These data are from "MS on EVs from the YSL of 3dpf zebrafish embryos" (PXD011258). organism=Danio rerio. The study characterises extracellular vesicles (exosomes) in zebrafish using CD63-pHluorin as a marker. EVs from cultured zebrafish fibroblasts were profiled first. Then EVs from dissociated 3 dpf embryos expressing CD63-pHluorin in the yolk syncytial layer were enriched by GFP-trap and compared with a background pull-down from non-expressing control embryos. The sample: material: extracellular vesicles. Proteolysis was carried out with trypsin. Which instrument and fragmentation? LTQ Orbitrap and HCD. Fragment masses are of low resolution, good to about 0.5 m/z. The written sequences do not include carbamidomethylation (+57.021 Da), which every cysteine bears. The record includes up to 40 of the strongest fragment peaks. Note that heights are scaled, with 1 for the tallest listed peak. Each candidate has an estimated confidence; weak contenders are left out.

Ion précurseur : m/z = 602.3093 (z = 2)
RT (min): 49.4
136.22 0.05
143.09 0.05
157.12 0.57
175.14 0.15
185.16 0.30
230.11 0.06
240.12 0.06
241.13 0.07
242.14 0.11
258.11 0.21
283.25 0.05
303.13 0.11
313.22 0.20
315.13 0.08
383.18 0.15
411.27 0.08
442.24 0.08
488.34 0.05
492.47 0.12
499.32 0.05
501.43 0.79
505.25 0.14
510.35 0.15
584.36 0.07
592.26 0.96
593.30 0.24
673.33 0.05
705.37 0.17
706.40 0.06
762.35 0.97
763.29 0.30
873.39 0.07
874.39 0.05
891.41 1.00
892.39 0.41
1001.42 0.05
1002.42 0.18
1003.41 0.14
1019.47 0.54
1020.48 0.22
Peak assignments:
175.14 → y1 +R
303.13 → y2 +Q
505.25 → y3 +W(+15.99)
592.26 → y4 +S
705.37 → y5 +I
762.35 → y6 +G
891.41 → y7 +E
1019.47 → y8 +Q
510.35 → y8++
185.16 → b2 +AL
313.22 → b3 +Q
442.24 → b4 +E
499.32 → b5 +G
488.34 → y3-NH3
873.39 → y7-H2O
1002.42 → y8-NH3
501.43 → y8-H2O++
584.36 → a6
157.12 → a2 or y1-H2O
706.40 → y5 isotope
763.29 → y6 isotope
892.39 → y7 isotope
1003.41 → y8-NH3 isotope
1020.48 → y8 isotope
Peptide matches:
1. ALQEGISW(+15.99)QR - good, 90%
Modified residues: oxidation on W8 | Calculated mass: 1202.6044 Da | Intensity explained: 84% | Backbone bonds with an ion: 8 of 9 | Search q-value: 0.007 | Source protein: Vitellogenin 2 (vtg2, Q1MTC4)